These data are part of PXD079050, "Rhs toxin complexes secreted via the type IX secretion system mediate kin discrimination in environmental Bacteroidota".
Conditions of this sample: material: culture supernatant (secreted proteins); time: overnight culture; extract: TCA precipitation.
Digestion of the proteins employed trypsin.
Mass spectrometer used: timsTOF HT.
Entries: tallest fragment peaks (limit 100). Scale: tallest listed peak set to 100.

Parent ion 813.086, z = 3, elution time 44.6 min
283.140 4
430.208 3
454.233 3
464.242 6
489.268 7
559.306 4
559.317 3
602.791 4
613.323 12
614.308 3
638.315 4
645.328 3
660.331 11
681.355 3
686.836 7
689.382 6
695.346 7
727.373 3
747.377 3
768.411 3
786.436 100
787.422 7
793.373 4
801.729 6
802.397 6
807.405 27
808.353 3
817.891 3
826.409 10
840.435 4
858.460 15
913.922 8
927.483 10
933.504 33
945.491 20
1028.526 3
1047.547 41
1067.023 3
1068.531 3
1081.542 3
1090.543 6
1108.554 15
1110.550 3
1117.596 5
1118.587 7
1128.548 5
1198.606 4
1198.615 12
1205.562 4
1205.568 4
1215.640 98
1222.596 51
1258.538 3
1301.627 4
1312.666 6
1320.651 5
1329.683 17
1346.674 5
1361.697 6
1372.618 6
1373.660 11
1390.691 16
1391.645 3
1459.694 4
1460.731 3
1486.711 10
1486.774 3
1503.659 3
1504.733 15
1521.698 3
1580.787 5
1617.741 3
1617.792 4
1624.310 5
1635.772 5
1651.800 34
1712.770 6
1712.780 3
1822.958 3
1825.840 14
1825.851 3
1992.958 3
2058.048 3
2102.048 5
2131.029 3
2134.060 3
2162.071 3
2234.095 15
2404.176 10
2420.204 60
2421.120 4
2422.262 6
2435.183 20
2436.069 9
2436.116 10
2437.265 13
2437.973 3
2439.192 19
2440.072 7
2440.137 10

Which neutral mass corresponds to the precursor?
The value is 2436.236 Da, the product of (m/z − 1.00728) and 3.

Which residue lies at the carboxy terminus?
Residue: lysine (K).

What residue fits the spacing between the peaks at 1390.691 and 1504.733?
The gap amounts to 114.042; the matching residue is asparagine (N) at residue mass 114.043.

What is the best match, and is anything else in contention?
KSQ[+0.9840]TIDALSYNPANFPTVNVEK (prob. 95%)

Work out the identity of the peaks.
489.268 y4+, 689.382 y6+, 786.436 y7+, 933.504 y8+, 1047.547 y9+, 1118.587 y10+, 1215.640 y11+, 1329.683 y12+, 559.306 b5+, 858.460 b8+, 945.491 b9+, 1108.554 b10+, 1222.596 b11+, 660.331 b12++, 1390.691 b13+, 1504.733 b14+, 1651.800 b15+, 826.409 b15++, 2162.071 b20+, 1081.542 b20++, 1198.606 y11-NH3+, 1312.666 y12-NH3+, 927.483 b9-H2O+, 464.242 b9-H2O++, 1090.543 b10-H2O+, 1205.568 b11-NH3+, 602.791 b11-H2O++, 1301.627 b12-H2O+, 1373.660 b13-NH3+, 686.836 b13-H2O++, 1486.711 b14-H2O+, 817.891 b15-NH3++, 807.405 parent-NH3+++, 283.140 internal NPA, 430.208 internal PANF

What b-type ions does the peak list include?
b5, b8, b9, b10, b11, b12, b13, b14, b15 and b20.

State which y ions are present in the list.
y4, y6, y7, y8, y9, y10, y11 and y12.

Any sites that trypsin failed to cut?
1, C-terminal to K1.

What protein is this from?
Outer membrane lipoprotein carrier protein LolA (D1632_06185, A0A3M7LCP9), residues 126 to 147.